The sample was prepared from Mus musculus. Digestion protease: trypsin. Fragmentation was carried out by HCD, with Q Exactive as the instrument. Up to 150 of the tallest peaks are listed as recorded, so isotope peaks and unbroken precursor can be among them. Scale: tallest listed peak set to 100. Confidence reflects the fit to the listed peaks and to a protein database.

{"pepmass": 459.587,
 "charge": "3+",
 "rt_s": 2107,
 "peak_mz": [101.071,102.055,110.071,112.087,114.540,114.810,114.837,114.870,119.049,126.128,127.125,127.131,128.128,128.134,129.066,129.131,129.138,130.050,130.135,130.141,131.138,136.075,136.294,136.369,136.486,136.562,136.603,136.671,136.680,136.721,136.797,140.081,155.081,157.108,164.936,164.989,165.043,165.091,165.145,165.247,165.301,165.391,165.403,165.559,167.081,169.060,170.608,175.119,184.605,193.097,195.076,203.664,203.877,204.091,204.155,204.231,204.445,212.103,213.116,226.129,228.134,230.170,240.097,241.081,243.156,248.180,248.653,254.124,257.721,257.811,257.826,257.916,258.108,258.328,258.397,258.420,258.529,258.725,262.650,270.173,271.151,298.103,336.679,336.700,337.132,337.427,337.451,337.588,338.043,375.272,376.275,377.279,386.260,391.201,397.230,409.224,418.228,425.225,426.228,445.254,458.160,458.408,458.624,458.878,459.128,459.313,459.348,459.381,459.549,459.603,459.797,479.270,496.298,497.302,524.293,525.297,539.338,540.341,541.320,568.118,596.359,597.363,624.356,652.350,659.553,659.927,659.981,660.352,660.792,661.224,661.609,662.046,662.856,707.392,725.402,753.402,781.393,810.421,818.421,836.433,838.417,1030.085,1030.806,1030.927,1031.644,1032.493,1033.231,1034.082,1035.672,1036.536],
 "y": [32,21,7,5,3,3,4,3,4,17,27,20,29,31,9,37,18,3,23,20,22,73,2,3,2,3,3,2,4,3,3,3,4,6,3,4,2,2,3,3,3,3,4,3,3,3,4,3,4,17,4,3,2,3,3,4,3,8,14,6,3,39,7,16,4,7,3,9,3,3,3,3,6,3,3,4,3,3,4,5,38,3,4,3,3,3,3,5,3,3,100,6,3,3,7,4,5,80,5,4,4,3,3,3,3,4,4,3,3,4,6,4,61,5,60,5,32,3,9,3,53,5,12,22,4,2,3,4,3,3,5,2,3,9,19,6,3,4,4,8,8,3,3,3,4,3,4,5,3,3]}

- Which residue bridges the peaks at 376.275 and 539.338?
  The match is tyrosine (Y): gap 163.063, residue mass 163.063.

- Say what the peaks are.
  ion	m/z
y1 +K[TMT6plex]	376.275
y2 +Y	539.338
y2²⁺	270.173
y3 +G	596.359
y4 +E	725.402
b2 +RN	271.151
b3²⁺ +P	184.605
b4 +G	425.225
b4²⁺	213.116
b5 +V	524.293
b5²⁺	262.650
b6 +Q	652.350
b7 +E	781.393
b7²⁺	391.201
b8 +G	838.417
y4-H2O	707.392
y5-NH3	836.433
y5-H2O²⁺	418.228
b2-NH3	254.124
a2	243.156
a4	397.230
a5	496.298
a6	624.356
a7	753.402
a8	810.421
int(PG)	155.081
int(NP)	212.103
int(VQ)	228.134
int(QE-H2O)	240.097
int(QE)	258.108
imm(Q)	101.071
imm(E)	102.055
imm(R-NH3)	112.087
imm(Y)	136.075
cleaved tag	230.170
reporter	126.128
reporter	127.125
reporter	127.131
reporter	128.128
reporter	128.134
reporter	129.131
reporter	129.138
reporter	130.135
reporter	130.141
reporter	131.138
y1 isotope	377.279
b4 isotope	426.228
a5 isotope	497.302
b5 isotope	525.297
y2 isotope	540.341
y3 isotope	597.363

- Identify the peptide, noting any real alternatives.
  RNPGVQEGYK[TMT6plex], probability 99%

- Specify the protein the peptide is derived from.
  Bifunctional phosphoribosylaminoimidazole carboxylase/phosphoribosylaminoimidazole succinocarboxamide synthetase (Paics, Q9DCL9), residues 111 to 120.

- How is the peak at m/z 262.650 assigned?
  m/z 262.650 is assigned as b5²⁺, that is, the first 5 residues (RNPGV), charge 2+.

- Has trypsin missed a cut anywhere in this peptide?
  Yes, 1: after R1.